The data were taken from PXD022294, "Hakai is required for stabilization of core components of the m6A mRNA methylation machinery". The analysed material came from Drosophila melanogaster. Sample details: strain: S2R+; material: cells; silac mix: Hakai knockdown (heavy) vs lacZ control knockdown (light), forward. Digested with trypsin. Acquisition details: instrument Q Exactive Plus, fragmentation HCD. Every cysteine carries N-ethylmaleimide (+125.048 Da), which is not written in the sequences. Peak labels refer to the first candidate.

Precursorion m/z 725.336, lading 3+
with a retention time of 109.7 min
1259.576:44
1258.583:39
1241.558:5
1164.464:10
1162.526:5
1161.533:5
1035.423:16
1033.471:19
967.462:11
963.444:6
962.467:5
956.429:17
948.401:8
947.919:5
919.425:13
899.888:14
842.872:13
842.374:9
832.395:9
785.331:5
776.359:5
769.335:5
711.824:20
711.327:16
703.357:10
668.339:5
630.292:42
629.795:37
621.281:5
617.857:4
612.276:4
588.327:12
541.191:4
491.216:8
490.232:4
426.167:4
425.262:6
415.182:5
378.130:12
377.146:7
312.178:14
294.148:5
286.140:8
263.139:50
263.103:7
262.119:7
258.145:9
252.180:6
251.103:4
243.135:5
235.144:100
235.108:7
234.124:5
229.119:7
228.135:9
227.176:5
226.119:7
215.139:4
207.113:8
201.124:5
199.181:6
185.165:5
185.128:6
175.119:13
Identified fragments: y(1) at 175.119; y(2) at 312.178; y(3) at 425.262; y(4) at 588.327; y(5) at 703.357; y(6) at 832.395; y(7) at 919.425; y(8) at 1033.471; y(9) at 1161.533; y(10) at 1258.583; y(10) 2+ at 629.795; y(11) 2+ at 711.327; y(13) 2+ at 842.374; y(14) 2+ at 899.888; y(15) 2+ at 956.429; b(2) at 263.139; y(10)-NH3 at 1241.558; y(15)-NH3 2+ at 947.919; a(2) at 235.144; int IN[+0.9840]-CO at 201.124; int PQ at 226.119; int IN[+0.9840] at 229.119; int N[+0.9840]F-CO at 235.108; int N[+0.9840]F at 263.103; int N[+0.9840]FD at 378.130; int FDY at 426.167; int IN[+0.9840]FD at 491.216; int N[+0.9840]FDY at 541.191; y(10) 2+ isotope at 630.292; y(11) 2+ isotope at 711.824; y(13) 2+ isotope at 842.872; y(10) isotope at 1259.576
Best match: YVIN[+0.9840]FDYPQNSEDYIHR [fair]; else YVINFDYPQ[+0.9840]NSEDYIHR [speculative]
Localization is not certain.